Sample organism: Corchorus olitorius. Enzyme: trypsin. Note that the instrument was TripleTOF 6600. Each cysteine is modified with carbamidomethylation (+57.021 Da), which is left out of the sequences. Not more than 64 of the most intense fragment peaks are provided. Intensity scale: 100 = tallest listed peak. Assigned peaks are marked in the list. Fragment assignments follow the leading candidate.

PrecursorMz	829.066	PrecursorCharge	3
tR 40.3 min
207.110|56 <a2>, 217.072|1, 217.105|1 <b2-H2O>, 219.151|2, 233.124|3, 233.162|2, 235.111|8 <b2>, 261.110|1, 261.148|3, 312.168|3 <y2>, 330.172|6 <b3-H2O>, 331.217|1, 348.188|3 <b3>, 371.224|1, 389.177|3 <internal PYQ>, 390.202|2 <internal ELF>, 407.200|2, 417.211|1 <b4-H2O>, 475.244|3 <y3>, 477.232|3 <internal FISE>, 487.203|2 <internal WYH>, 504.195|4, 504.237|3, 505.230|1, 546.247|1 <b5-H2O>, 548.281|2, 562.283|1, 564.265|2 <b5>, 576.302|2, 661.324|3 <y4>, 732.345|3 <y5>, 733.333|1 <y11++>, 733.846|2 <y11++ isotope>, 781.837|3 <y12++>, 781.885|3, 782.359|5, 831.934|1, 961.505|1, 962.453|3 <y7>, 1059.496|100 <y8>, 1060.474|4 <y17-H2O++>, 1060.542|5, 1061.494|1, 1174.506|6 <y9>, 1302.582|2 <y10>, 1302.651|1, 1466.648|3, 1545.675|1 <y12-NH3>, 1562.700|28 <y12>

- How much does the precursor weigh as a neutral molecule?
  Subtract 1.00728 from the m/z and multiply the result by 3: 2484.176 Da.

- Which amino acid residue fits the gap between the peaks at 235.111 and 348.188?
  The peaks are 113.077 apart, matching leucine or isoleucine (L/I) with residue mass 113.084.

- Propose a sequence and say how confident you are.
  SFISELFVPYQDPTEAWYHR (prob. 99%)